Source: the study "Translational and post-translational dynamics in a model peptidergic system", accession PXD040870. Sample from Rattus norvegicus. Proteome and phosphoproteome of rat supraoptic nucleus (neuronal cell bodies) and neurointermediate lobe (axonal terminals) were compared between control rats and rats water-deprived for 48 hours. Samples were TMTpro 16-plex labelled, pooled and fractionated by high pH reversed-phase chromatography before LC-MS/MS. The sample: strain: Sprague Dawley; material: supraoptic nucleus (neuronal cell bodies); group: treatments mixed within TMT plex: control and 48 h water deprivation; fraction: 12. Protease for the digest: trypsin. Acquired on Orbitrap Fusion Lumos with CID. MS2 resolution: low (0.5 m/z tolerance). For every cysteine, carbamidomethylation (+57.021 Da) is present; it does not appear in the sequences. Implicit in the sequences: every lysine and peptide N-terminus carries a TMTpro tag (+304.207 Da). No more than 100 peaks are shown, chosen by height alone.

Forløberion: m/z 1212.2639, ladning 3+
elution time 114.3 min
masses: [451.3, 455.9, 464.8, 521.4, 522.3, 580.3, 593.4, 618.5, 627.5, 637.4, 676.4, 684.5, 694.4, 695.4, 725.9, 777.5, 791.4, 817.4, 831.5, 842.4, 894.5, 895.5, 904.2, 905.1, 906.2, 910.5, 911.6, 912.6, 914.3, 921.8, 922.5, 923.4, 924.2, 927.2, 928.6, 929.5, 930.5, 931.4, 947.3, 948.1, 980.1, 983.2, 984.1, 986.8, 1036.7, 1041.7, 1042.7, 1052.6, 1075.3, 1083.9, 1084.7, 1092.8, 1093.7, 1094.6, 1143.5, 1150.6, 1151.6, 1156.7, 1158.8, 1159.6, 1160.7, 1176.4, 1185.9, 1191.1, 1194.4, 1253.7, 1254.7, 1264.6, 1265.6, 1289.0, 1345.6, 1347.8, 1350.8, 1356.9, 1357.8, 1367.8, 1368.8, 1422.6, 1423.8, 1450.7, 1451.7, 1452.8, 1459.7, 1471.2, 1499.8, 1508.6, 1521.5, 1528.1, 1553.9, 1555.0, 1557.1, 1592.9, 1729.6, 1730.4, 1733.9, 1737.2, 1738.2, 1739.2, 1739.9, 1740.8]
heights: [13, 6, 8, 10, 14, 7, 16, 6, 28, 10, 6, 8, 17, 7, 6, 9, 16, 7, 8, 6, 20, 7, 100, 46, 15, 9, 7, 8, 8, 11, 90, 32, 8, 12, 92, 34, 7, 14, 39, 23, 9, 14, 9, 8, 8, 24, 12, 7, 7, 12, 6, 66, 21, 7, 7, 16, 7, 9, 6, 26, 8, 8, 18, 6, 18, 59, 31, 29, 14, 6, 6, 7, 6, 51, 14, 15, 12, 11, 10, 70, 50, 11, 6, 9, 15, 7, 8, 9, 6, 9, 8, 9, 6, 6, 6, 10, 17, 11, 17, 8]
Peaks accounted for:
451.3,y1
522.3,y2
593.4,y3
694.4,y4
831.5,y5
928.6,y6
464.8,y6^2
1041.7,y7
521.4,y7^2
1156.7,y8
1253.7,y9
627.5,y9^2
1367.8,y10
684.5,y10^2
1553.9,y11
777.5,y11^2
980.1,y14^2
1092.8,y16^2
1185.9,y17^2
1356.9,y20^2
1422.6,y21^2
1499.8,y23^2
580.3,b3
637.4,b4
791.4,b6
922.5,b7
1150.6,b9
912.6,b14^2
1471.2,b23^2
1592.9,b26^2
676.4,y4-18
910.5,y6-18
1350.8,y10-17
894.5,a7
695.4,y4 13C
923.4,b7 13C
929.5,y6 13C
1042.7,y7 13C
1151.6,b9 13C
1254.7,y9 13C
1368.8,y10 13C
Leading candidate: STSGPGMPMN[Deamidated]WPQFEEWNPDLPHTAAK
Confidence: low, 50%
Next best: STSGPGMPMNWPQ[Deamidated]FEEWNPDLPHTAAK, very low, 20%; STSGPGMPMNWPQFEEWNPDLPHTAAK selected as M+1, very low, 10%; STSGPGMPMNWPQFEEWN[Deamidated]PDLPHTAAK, very low, 5%
Protein: Protein kinase C and casein kinase substrate in neurons protein 1 (Pacsin1, Q9Z0W5)
Protein positions: 286-312
Organism: Rattus norvegicus